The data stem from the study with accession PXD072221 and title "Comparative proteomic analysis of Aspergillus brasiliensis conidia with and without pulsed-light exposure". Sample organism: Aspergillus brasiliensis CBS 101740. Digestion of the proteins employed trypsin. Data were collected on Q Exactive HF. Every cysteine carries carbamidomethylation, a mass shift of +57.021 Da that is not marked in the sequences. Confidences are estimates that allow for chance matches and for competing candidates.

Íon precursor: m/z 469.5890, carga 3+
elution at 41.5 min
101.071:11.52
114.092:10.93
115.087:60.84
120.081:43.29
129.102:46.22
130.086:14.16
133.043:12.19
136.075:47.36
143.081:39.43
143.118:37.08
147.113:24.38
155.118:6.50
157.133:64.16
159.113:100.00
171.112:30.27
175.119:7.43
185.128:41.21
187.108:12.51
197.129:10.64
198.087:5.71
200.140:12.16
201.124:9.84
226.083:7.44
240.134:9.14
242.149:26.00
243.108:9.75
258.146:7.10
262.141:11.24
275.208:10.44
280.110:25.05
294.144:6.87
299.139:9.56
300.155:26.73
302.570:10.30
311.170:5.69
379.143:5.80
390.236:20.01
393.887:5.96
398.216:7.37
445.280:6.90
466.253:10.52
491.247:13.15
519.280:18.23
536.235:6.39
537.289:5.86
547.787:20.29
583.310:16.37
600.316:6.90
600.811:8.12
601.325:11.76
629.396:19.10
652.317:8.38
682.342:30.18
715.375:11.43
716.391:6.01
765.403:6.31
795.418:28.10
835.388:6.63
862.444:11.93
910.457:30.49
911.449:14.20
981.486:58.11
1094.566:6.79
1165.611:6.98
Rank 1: AAVALADLYEKDK (0.99)
PTMs: none
Molecular formula: C63H103N15O21
Matched intensity: 62%
Protein: Nephrocystin 3-like N-terminal domain-containing protein (ASPBRDRAFT_162737, A0A1L9U5M6)
Taxon: Aspergillus brasiliensis
Precursor neutral mass: 1405.745 Da
Residues whose order the peaks leave open: none
Fragment assignments:
- 147.11: y1
- 262.14: y2
- 390.24: y3
- 519.28: y4
- 682.34: y5
- 795.42: y6
- 398.22: y6++
- 910.46: y7
- 981.49: y8
- 491.25: y8++
- 1094.57: y9
- 547.79: y9++
- 1165.61: y10
- 583.31: y10++
- 143.08: b2
- 242.15: b3
- 129.10: y1-H2O
- 130.09: y1-NH3
- 187.11: y3-NH3++
- 115.09: a2
- 143.12: int. AV-CO
- 157.13: int. AL-CO
- 171.11: int. AV
- 185.13: int. AL
- 240.13: int. EK-H2O
- 258.15: int. EK
- 300.16: int. LAD
- 536.24: int. YEKD
- 136.08: Y immonium